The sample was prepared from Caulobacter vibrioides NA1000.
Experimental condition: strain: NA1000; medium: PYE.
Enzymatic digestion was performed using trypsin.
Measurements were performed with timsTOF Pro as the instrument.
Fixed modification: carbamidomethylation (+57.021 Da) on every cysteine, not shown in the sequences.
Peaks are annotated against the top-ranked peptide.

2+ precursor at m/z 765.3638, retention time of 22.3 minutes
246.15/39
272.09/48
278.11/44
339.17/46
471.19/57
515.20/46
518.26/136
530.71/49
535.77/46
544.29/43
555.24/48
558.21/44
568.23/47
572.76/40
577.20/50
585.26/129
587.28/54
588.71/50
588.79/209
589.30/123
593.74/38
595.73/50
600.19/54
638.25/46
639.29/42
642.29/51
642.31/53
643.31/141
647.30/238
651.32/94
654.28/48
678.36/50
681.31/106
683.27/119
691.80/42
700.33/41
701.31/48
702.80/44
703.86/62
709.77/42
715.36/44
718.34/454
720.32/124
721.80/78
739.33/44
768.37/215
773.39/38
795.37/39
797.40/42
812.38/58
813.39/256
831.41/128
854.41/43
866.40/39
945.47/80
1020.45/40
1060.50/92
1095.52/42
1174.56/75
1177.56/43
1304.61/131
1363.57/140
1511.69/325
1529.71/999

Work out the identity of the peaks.
  518.26 y4
  647.30 y5
  718.34 y6
  831.41 y7
  945.47 y8
  587.28 y10^2
  651.32 y11^2
  585.26 b5
  812.38 b7
  700.33 y6-18
  701.31 y6-17
  642.31 y11-18^2
  339.17 b3-18
  568.23 b5-17
  681.31 b6-18
  795.37 b7-17
  866.40 b8-17
  1529.71 precursor

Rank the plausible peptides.
LDQNNNLAQ[+0.9840]DDLR
Assignment confidence: confident

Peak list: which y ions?
y4, y5, y6, y7, y8, y10 and y11.

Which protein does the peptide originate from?
TonB-dependent receptor (CCNA_03249, A0A0H3CBW4), residues 310 to 322.

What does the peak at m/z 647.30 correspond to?
The peak at m/z 647.30 is the ion y5, which here means the last 5 residues (QDDLR), charge 1+.

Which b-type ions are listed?
b5 and b7.